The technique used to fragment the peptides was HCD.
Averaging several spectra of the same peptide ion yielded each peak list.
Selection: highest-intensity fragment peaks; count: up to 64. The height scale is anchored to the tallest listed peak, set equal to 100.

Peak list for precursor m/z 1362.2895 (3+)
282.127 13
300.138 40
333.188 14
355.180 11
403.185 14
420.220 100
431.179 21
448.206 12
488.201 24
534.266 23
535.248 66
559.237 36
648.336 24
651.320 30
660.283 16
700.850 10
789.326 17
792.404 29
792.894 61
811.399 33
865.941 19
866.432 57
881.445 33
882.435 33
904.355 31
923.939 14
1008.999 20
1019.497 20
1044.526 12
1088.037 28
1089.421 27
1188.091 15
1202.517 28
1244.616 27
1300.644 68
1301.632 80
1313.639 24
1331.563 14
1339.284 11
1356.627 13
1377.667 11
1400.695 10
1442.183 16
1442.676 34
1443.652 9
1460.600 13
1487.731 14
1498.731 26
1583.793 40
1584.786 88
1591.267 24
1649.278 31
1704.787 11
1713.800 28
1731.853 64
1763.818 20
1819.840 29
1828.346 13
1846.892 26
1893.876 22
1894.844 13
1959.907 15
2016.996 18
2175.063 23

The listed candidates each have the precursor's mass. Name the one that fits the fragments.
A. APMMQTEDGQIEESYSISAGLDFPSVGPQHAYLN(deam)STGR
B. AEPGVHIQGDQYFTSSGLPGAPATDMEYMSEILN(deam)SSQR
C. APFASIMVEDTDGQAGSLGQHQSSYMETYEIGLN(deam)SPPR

The answer is APMMQTEDGQIEESYSISAGLDFPSVGPQHAYLN(deam)STGR, option A.

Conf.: 0.99
Marked peaks: b3-H2O+ (282.127), b3+ (300.138), y3+ (333.188), a4+ (403.185), y4+ (420.220), b4+ (431.179), int PMMQ (488.201), y5+ (535.248), b5+ (559.237), y6+ (648.336), y12++ (651.320), b6+ (660.283), y13++ (700.850), b7+ (789.326), y15++ (792.894), y7+ (811.399), y16++ (866.432), y8+ (882.435), b8+ (904.355), y17++ (923.939), y19++ (1008.999), y9+ (1019.497), y20++ (1044.526), y21++ (1088.037), b10+ (1089.421), y23++ (1188.091), b11+ (1202.517), y11+ (1244.616), y12+ (1301.632), b12+ (1331.563), precursor-NH3+++ (1356.627), y26++ (1377.667), y13+ (1400.695), y27++ (1442.183), y27++ iso1 (1442.676), b13+ (1460.600), y14+ (1487.731), y28++ (1498.731), y15+ (1584.786), y30++ (1591.267), y32-NH3++ (1704.787), y16+ (1731.853), y33++ (1763.818), y17+ (1846.892), y19+ (2016.996), y21+ (2175.063)